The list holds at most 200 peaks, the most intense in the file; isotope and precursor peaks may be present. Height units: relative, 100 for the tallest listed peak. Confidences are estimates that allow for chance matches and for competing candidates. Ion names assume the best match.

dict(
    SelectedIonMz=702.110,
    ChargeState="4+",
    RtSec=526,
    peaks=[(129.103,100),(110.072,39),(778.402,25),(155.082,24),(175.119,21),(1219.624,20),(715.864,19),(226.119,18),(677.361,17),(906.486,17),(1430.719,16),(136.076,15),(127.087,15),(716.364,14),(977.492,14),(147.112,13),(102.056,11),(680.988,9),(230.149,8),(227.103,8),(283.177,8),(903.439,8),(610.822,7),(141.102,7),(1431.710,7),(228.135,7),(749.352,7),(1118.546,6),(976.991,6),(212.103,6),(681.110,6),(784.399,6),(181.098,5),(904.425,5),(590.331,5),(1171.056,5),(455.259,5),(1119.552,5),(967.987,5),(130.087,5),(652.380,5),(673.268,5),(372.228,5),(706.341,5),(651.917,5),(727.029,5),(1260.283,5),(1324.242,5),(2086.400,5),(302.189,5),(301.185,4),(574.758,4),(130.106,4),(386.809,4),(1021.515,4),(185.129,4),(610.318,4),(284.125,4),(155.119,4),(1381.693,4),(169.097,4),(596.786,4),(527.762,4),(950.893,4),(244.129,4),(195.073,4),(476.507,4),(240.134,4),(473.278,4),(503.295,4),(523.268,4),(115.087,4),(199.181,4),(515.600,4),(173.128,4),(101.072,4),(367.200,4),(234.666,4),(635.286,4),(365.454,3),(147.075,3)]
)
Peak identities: y1 = 175.119 | y4 = 503.295 | y5 = 590.331 | y6 = 677.361 | y7 = 778.402 | y8 = 906.486 | y9 = 1021.515 | y11 = 1219.624 | y11²⁺ = 610.318 | y13 = 1430.719 | y13²⁺ = 715.864 | y14²⁺ = 784.399 | y14³⁺ = 523.268 | y19²⁺ = 976.991 | y21³⁺ = 727.029 | y22²⁺ = 1118.546 | b2 = 230.149 | b3 = 301.185 | b5 = 473.278 | y19-H2O²⁺ = 967.987 | b3-H2O = 283.177 | b5-H2O = 455.259 | b5-H2O²⁺ = 228.135 | b14-H2O²⁺ = 610.822 | internal-APG = 226.119 | internal-ATA = 244.129 | internal-GPE = 284.125 | Q immonium = 101.072 | E immonium = 102.056 | H immonium = 110.072 | y13²⁺ 13C = 716.364 | y19²⁺ 13C = 977.492
Interpretation: TKATAPGPEGGGTLHPNPTDKTSSIQSR
Confidence in the match: 0.99
Mods: none; Formula: C117H193N37O43; Matched intensity: 47%; Cleavages seen: 16 of 27; Protein match: Breast cancer anti-estrogen resistance protein 1 (BCAR1, P56945); Measured neutral mass: 2804.411 Da; Stretches of unproven order: T1-K2, T4-A5, P8-E9, G10-L14, P16-N17, P18-T19, I25-S27

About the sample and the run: The sample was sourced from Homo sapiens. The digestion used trypsin. These are HCD spectra.